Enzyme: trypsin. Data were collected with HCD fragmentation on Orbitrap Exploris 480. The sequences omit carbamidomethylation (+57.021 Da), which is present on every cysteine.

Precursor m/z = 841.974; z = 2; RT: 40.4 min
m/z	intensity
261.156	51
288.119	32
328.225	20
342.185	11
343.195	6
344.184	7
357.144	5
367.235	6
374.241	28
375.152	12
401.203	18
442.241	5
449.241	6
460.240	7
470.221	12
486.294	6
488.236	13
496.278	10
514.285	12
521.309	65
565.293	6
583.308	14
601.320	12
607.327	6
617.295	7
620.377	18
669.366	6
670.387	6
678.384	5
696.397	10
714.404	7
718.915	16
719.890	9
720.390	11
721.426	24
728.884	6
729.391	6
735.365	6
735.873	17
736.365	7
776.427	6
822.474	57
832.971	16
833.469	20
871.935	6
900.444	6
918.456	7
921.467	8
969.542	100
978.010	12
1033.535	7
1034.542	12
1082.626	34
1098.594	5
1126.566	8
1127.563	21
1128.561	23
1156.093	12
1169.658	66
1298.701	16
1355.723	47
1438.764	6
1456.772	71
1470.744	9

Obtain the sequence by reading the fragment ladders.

The precursor, m/z 841.974 with charge state 2+, has neutral mass 1681.933 Da.

Start at 19.018 (water plus a proton) and follow the y series from the C-terminus:
y2 261.156: +242.138 = possibly E + L/I, or K + N (order not shown)
y3 374.241: +113.085 = L/I
y4 521.309: +147.068 = F
y5 620.377: +99.068 = V
y6 721.426: +101.049 = T
y7 822.474: +101.048 = T
y8 969.542: +147.068 = F
y9 1082.626: +113.084 = L/I
y10 1169.658: +87.032 = S
y11 1298.701: +129.043 = E
y12 1355.723: +57.022 = G
y13 1456.772: +101.049 = T
Subtracting the last y ion from MH+: 226.17 = possibly L/I + L/I

Take a proton (1.007) as the start and read the b series from the N-terminus:
b? 328.225: +327.218 = an unread stretch
b? 514.285: +186.060 = possibly W, or A + D, or E + G (order not shown)
b? 601.320: +87.035 = S
b? 714.404: +113.084 = L/I

Reading, N- to C-terminus: (226.17 Da)TGESLFTTVFL(242.138 Da) (unresolved stretches are given as masses). L stands for leucine or isoleucine, which have the same mass.

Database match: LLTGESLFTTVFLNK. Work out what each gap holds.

- LL: calculated 226.168, observed 226.17
- NK: calculated 242.138, observed 242.138
The whole peptide comes to 1681.929 Da, against 1681.933 measured.

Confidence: confident
What each peak is: 969.542 [y8], 1456.772 [y13], 1169.658 [y10], 521.309 [y4], 822.474 [y7], 261.156 [y2], 1355.723 [y12], 1082.626 [y9], 288.119 [internal-TGE], 374.241 [y3], 721.426 [y6], 833.469 [parent-H2O 2+ isotope], 328.225 [b3], 620.377 [y5], 401.203 [internal-LTGE], 1298.701 [y11], 832.971 [parent-H2O 2+], 583.308 [b6-H2O], 375.152 [internal-TGES], 514.285 [b5], 601.320 [b6], 720.390 [y13-H2O 2+ isotope], 696.397 [b7-H2O], 496.278 [b5-H2O], 719.890 [y13-H2O 2+], 714.404 [b7], 367.235 [b4-H2O], 729.391 [y13 2+ isotope], 728.884 [y13 2+], 486.294 [a5], 1438.764 [y13-H2O], 669.366 [y12-H2O 2+], 776.427 [y14-H2O 2+], 449.241 [internal-SLFT]